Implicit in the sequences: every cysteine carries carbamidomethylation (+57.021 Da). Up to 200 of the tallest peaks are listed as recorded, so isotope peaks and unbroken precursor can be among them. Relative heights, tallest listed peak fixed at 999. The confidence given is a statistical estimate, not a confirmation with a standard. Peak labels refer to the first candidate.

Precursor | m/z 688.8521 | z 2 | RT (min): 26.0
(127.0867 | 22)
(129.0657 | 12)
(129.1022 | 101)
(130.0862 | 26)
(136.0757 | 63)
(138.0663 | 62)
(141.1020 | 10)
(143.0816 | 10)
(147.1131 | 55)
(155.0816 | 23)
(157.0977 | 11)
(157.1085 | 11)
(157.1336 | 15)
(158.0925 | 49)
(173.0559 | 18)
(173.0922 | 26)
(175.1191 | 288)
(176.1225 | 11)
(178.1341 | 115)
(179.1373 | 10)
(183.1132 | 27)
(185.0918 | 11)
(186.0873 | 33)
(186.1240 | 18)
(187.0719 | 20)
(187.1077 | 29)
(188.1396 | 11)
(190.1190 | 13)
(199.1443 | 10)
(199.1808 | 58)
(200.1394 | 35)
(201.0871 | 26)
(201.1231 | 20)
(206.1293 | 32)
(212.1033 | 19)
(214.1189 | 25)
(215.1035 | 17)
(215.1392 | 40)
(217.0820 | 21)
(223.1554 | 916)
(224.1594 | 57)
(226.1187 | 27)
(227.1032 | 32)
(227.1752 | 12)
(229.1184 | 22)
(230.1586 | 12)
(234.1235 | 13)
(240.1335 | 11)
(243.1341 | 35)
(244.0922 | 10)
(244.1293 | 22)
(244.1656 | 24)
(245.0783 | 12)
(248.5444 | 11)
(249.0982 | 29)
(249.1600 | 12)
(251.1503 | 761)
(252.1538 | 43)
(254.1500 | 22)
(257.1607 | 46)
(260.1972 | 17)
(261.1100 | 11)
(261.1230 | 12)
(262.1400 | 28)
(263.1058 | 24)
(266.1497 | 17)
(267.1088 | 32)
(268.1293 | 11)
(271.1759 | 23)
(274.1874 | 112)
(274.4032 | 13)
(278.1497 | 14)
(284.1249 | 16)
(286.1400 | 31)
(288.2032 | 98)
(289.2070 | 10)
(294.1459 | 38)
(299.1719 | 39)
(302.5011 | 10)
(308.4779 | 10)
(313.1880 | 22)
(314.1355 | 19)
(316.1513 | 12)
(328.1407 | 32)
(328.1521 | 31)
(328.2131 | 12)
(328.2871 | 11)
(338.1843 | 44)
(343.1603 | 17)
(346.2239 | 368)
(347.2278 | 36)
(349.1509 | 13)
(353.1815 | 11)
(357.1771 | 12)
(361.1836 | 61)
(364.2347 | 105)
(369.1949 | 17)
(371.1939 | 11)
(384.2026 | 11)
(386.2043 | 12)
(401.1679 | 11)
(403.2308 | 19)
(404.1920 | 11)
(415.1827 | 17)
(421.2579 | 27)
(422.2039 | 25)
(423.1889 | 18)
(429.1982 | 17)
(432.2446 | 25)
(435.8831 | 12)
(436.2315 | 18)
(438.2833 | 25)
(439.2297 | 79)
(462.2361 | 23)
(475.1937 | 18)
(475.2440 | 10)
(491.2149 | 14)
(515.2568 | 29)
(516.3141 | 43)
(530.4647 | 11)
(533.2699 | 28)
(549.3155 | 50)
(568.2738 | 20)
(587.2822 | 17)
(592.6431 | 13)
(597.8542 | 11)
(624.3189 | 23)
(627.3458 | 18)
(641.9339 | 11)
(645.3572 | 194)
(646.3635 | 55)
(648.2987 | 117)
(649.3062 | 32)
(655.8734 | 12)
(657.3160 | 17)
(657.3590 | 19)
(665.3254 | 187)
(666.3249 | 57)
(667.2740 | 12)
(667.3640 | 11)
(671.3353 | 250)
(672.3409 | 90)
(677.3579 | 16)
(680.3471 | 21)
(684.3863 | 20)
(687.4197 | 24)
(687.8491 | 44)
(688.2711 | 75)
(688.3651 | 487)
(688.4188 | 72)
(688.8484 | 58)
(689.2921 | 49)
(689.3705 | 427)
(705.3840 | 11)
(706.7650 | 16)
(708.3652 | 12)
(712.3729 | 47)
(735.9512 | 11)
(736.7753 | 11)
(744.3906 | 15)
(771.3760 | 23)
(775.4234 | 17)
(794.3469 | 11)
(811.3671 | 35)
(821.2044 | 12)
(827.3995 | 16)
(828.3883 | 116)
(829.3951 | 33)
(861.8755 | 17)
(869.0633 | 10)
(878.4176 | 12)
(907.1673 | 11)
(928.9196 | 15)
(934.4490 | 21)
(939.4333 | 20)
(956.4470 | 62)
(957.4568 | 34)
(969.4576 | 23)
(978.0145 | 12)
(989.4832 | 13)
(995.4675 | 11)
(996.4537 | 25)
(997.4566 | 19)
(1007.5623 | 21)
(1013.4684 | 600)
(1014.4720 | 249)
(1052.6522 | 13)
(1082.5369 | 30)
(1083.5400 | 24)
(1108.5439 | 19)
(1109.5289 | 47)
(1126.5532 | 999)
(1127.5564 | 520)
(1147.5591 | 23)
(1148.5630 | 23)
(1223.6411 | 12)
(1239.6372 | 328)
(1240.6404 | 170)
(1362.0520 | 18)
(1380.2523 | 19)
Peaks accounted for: y1 (175.1191); y2 (338.1843); y3 (439.2297); y4 (568.2738); y5 (665.3254); y6 (828.3883); y7 (956.4470); y8 (1013.4684); y9 (1126.5532); y10 (1239.6372); b2 (251.1503); b3 (364.2347); b4 (421.2579); b5 (549.3155); b6 (712.3729); y1-H2O (157.1085); y1-NH3 (158.0925); y3-NH3 (422.2039); y5-NH3 (648.2987); y6-NH3 (811.3671); y8-H2O (995.4675); y9-H2O (1108.5439); y9-NH3 (1109.5289); b3-H2O (346.2239); a2 (223.1554); a6 (684.3863); precursor 2+ (688.8484); int GQ (186.0873); int LI-CO (199.1808); int PE (227.1032); int LI (227.1752); int YP (261.1230); int IGQ (299.1719); int PET (328.1521); int GQY (349.1509); int IGQY (462.2361); int YPET (491.2149); immonium Y (136.0757); y1 M+1 (176.1225); a2 M+1 (224.1594); b2 M+1 (252.1538); b3-H2O M+1 (347.2278); y5-NH3 M+1 (649.3062); y5 M+1 (666.3249); y6 M+1 (829.3951); y7 M+1 (957.4568); y8 M+1 (1014.4720); y9 M+1 (1127.5564); y10 M+1 (1240.6404)
Candidate sequences:
* HLIGQYPETYR, 0.99
Intensity explained: 59%
From protein: Acylamino-acid-releasing enzyme (APEH, P13798)
Neutral mass: 1375.690 Da
Residues whose order the peaks leave open: none

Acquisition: The analysed material came from Homo sapiens. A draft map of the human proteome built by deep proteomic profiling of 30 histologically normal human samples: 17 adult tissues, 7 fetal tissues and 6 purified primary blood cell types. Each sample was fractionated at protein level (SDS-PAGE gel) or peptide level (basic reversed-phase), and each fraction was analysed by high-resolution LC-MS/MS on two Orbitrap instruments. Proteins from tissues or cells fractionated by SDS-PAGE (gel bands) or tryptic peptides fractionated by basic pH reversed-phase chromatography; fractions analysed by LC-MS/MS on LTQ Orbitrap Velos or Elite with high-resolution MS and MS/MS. Conditions of this sample: clinical group: histologically normal; time: adult; material: monocytes; extract: basic reversed-phase peptide fractionation; method: basic reversed-phase fractionation, LTQ Orbitrap Elite; fraction: 07. Frag. method: HCD.